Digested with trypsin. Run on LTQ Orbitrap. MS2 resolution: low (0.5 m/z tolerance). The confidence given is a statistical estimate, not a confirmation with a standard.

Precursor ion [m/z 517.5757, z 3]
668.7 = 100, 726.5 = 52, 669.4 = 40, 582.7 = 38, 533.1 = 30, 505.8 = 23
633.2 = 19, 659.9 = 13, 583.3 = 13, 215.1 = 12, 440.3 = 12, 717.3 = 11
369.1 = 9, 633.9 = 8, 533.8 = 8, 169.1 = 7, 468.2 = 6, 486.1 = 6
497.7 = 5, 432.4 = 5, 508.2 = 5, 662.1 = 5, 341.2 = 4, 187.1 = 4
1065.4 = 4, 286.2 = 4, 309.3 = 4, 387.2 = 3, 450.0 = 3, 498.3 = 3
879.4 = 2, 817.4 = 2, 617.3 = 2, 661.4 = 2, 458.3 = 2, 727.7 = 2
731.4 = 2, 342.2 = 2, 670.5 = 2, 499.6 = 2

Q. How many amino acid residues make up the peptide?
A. Number of residues: 14.

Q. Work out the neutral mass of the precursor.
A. 1549.705 Da, where the mass equals 3 times (m/z − 1.00728).

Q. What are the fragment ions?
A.
ion	m/z
a2	187.1
b2	215.1
b3	286.2
y5^2	309.3
b4-H2O	369.1
b4	387.2
y7^2	440.3
b5	486.1
y8^2	497.7
y9^2	533.1
y10^2	582.7
y11^2	633.2
y12-H2O^2	659.9
y12^2	668.7
y13-H2O^2	717.3
y13^2	726.5
y7	879.4
y9	1065.4

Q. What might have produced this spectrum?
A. VDATVADFDAHFDK (99%)

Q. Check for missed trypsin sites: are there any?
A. None were missed.

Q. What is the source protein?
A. Thioredoxin-like protein Clot (Os06g0320000, Q5Z9Z3), residues 6 to 19.

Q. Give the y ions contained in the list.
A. y5, y7, y8, y9, y10, y11, y12 and y13.

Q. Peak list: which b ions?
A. b2, b3, b4 and b5.